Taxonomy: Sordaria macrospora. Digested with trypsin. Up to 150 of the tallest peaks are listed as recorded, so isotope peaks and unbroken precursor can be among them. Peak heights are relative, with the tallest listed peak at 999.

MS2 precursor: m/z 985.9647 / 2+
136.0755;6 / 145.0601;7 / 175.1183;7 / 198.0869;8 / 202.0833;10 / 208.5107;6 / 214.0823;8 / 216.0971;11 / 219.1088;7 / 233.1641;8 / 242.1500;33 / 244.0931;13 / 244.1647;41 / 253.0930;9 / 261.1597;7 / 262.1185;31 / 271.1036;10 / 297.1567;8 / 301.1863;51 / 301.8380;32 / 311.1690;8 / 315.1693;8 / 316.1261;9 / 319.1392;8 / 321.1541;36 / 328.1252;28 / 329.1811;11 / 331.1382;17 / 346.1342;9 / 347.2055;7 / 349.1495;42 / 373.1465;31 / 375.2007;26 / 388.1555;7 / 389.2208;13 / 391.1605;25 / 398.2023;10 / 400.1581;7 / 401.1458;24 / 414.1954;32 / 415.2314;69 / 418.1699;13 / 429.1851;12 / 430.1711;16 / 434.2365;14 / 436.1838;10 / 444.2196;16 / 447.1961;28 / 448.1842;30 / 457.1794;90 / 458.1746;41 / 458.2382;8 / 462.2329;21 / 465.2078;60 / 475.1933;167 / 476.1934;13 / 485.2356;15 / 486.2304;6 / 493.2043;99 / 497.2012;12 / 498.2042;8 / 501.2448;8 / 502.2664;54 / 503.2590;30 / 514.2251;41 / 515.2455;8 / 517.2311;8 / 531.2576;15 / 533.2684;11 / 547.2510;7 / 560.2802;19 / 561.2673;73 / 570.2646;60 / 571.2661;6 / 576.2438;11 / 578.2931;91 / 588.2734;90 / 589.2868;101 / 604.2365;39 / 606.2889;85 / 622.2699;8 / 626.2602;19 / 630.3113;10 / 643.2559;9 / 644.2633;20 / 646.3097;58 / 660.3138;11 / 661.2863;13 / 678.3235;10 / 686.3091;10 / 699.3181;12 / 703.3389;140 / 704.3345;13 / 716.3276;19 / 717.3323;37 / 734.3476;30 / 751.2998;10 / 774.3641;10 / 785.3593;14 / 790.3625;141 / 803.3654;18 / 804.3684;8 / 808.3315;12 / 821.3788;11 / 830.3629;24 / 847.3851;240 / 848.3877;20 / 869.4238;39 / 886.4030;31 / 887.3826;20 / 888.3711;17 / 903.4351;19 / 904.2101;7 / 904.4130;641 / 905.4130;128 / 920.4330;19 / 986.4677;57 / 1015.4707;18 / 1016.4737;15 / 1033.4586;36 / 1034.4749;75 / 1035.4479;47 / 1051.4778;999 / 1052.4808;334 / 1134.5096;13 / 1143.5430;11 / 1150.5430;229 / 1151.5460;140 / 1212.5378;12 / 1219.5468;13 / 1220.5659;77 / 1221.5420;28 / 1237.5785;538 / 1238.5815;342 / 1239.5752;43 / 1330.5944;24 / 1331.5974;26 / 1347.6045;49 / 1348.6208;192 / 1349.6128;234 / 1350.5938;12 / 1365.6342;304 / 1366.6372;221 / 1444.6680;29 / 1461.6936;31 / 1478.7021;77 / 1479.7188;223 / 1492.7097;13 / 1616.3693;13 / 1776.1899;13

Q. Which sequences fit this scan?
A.
  GSSGGFIQSVFGGSGGSSNGPK (secure)

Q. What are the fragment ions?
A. b2 = 145.0601, int QS-H2O = 198.0869, int SN = 202.0833, b3-H2O = 214.0823, int QS = 216.0971, int FI-CO = 233.1641, int IQ = 242.1500, y2 = 244.1647, int FI = 261.1597, int GGF = 262.1185, b4-H2O = 271.1036, y3 = 301.1863, int IQS-H2O = 311.1690, b5-H2O = 328.1252, int IQS = 329.1811, b5 = 346.1342, int SGGF = 349.1495, int GGFI = 375.2007, y4-NH3 = 398.2023, y4 = 415.2314, int QSVF = 462.2329, a6 = 465.2078, b6-H2O = 475.1933, b6-H2O iso1 = 476.1934, y5-NH3 = 485.2356, b6 = 493.2043, y5 = 502.2664, y12-H2O++ = 517.2311, a7 = 578.2931, b7-H2O = 588.2734, y6 = 589.2868, b7 = 606.2889, y7 = 646.3097, y8-NH3 = 686.3091, y8 = 703.3389, b8-H2O = 716.3276, b8-NH3 = 717.3323, b8 = 734.3476, y9 = 790.3625, b9-H2O = 803.3654, b9-H2O iso1 = 804.3684, b9 = 821.3788, y10-NH3 = 830.3629, y10 = 847.3851, y10 iso1 = 848.3877, y11-H2O = 886.4030, y11-NH3 = 887.3826, b10-NH3 = 903.4351, y11 = 904.4130, y11 iso1 = 905.4130, b10 = 920.4330, y12-H2O = 1033.4586, y12 = 1051.4778, y12 iso1 = 1052.4808, y13 = 1150.5430, y13 iso1 = 1151.5460, y14-H2O = 1219.5468, y14-NH3 = 1220.5659, y14 = 1237.5785, y14 iso1 = 1238.5815, y14 iso2 = 1239.5752, y15-H2O = 1347.6045, y15-NH3 = 1348.6208, y15-NH3 iso1 = 1349.6128, y15 = 1365.6342, y15 iso1 = 1366.6372, y16-NH3 = 1461.6936, y16 = 1478.7021

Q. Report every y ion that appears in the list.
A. y2, y3, y4, y5, y6, y7, y8, y9, y10, y11, y12, y13, y14, y15 and y16.

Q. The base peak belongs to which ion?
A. The signal at m/z 1051.4778 corresponds to y12, namely the last 12 residues (FGGSGGSSNGPK), charge 1+.